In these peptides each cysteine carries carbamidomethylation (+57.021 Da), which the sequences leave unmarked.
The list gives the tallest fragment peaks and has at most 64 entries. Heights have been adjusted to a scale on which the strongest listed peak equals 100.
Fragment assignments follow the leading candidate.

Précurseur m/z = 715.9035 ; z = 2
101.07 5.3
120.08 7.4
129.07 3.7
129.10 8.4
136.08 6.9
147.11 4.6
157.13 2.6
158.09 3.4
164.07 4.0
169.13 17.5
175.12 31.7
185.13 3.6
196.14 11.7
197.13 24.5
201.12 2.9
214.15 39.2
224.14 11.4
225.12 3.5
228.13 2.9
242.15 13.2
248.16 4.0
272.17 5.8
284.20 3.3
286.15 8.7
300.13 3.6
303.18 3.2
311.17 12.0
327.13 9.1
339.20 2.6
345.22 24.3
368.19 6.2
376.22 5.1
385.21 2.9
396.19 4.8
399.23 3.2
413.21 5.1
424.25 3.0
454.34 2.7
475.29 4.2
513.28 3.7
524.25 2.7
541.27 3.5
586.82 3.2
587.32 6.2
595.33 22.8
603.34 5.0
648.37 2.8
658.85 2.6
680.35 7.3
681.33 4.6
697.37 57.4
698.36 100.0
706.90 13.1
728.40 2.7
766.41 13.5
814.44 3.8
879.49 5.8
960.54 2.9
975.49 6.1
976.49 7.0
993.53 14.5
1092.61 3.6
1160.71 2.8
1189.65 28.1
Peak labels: y1 +K (147.11); y2 +T (248.16); y3 +Q (376.22); y4 +V (475.29); y5 +Q (603.34); y6 +Y (766.41); y7 +L (879.49); y8 +N (993.53); y9 +V (1092.61); y10 +P (1189.65); y10^2+ (595.33); b2 +QL (242.15); b3 +P (339.20); y1-18 (129.10); y10-17^2+ (586.82); b2-18 (224.14); b2-17 (225.12); b6-17 (648.37); a1 (101.07); a2 (214.15); p-18^2+ (706.90); internal-PVN (311.17); internal-LPVN (424.25); internal-PVNLY (587.32); imm. Y (136.08)
Suggested sequence: QLPVNLYQVQTK
P(correct): 99%
Mods: none
Elemental formula: C65H107N17O19
Theoretical neutral mass: 1429.7929 Da
Precursor mass error: -0.3 ppm
Order not fixed by the main ion series: Q1-L2

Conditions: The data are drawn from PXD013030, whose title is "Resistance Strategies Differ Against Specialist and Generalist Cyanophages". Recorded for this sample: organism: Synechococcus; treatment: cyanophage infection. Proteolytic enzyme: trypsin. Fragment spectra were generated by HCD and measured on Q Exactive.